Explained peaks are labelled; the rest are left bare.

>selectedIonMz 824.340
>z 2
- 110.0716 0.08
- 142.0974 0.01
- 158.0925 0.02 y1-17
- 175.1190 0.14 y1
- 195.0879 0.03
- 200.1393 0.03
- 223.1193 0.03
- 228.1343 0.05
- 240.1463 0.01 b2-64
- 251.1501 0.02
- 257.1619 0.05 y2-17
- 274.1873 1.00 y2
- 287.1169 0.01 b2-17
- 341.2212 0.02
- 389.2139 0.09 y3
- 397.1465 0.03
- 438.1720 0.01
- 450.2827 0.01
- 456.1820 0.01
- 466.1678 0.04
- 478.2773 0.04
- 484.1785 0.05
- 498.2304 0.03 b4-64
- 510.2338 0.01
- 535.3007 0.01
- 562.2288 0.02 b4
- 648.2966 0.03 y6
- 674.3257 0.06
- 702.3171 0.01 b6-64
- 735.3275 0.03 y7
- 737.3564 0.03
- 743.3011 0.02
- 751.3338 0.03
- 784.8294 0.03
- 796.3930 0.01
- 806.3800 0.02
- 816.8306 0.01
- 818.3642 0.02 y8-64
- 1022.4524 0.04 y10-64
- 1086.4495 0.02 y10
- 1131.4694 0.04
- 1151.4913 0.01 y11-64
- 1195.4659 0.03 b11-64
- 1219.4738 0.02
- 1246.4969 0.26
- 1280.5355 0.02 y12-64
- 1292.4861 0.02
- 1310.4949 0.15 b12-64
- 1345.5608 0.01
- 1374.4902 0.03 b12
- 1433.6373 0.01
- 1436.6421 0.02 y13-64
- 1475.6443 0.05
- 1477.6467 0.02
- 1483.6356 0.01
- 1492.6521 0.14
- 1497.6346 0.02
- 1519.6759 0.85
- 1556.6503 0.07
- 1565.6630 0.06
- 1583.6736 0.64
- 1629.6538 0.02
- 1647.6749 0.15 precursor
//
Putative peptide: M[Oxidation]REEGFM[Oxidation]SGSDDVR
Conf.: highly likely
Modified residues: oxidation on M1 and oxidation on M7
Elemental formula: C64H102N20O27S2
Monoisotopic mass: 1646.6665 Da
Matched intensity: 40%
Bond coverage: 6 of 13
Observed mass: 1646.665 Da
Residues whose order the peaks leave open: M1-E4, G5-M7, G9-D11

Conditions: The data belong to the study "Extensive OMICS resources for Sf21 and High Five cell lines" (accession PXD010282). The study's record names Spodoptera frugiperda and Trichoplusia ni. Experimental condition: strain: Sf21; material: cells; extract: tryptic peptides, high pH reversed-phase prefractionated; method: MaxQuant Andromeda peak list, HCD FTMS. The proteins had been digested by trypsin. Processing: isotope clusters collapsed and converted to charge 1; other peaks left as measured.